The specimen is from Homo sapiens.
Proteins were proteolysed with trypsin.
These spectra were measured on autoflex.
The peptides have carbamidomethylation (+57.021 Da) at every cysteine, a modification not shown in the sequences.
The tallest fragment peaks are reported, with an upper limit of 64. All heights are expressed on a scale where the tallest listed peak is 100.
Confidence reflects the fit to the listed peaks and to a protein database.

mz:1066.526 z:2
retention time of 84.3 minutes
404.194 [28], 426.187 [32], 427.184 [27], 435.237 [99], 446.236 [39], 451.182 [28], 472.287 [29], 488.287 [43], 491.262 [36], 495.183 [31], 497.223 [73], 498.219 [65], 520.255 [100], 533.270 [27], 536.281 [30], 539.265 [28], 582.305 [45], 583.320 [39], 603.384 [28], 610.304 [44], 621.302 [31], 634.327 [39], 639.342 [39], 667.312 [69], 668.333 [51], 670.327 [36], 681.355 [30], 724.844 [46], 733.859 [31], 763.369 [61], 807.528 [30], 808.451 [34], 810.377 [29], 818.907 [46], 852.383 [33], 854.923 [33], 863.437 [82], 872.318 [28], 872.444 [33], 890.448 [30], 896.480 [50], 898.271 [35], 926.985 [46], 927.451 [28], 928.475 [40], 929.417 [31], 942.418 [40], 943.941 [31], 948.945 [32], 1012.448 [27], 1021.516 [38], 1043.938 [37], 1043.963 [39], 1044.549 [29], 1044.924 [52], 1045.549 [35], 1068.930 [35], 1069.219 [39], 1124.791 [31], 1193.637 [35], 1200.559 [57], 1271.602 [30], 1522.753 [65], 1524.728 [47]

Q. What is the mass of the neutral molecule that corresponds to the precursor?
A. 2131.037 Da, from (m/z − 1.00728) × 2.

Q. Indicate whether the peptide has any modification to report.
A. Modifications to report: none.

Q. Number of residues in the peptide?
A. Residues: 20.

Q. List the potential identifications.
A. MFFALGPVASVAFCTSPMAK
How sure: 0.99
Alternative assignments: none close

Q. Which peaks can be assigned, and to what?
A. b3 426.187, y4 446.236, b4 497.223, y5 533.270, a5 582.305, b5 610.304, y6 634.327, y14-17^2 724.844, b8 863.437, y18^2 927.451, y9 1012.448, b10 1021.516, y15 1522.753

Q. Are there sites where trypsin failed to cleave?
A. The peptide contains none.

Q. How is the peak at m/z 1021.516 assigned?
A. The peak at m/z 1021.516 comes from b10, that is, the first 10 residues (MFFALGPVAS), charge 1+.

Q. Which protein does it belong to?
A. Lysosomal acid lipase/cholesteryl ester hydrolase (LIPA, P38571), residues 196 to 215.

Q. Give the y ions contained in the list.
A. y4, y5, y6, y9, y15 and y18.